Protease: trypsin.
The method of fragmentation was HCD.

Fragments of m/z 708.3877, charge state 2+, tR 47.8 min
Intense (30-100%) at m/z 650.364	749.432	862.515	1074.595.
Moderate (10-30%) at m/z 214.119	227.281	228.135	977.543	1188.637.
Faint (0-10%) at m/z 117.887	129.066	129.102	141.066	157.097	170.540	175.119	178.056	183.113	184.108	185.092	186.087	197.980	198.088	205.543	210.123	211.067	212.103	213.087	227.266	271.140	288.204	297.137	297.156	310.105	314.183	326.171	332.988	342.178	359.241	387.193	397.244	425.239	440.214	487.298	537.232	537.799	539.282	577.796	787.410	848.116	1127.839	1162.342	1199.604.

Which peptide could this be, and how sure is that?
- AGVNPDLVYQAIR [99%]

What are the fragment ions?
m/z 129.066: b2
m/z 129.102: internal GV-CO
m/z 157.097: internal GV
m/z 175.119: y1
m/z 184.108: internal NP-CO
m/z 185.092: internal PD-CO
m/z 210.123: b3-H2O
m/z 212.103: internal NP
m/z 213.087: internal PD
m/z 214.119: internal VN
m/z 228.135: b3
m/z 271.140: internal GVN
m/z 288.204: y2
m/z 314.183: a4
m/z 326.171: internal PDL
m/z 342.178: b4
m/z 359.241: y3
m/z 425.239: internal PDLV
m/z 440.214: internal NPDL
m/z 487.298: y4
m/z 537.232: b6-NH3
m/z 537.799: y9(2+)
m/z 650.364: y5
m/z 749.432: y6
m/z 862.515: y7
m/z 977.543: y8
m/z 1074.595: y9
m/z 1188.637: y10

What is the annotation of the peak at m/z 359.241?
It is y3 at m/z 359.241: the last 3 residues (AIR), charge 1+.

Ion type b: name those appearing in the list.
b2, b3 and b4.

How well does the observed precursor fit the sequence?
The calculated m/z equals 708.3857; accordingly, the error equals +2.8 ppm.

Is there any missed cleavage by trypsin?
No site was missed.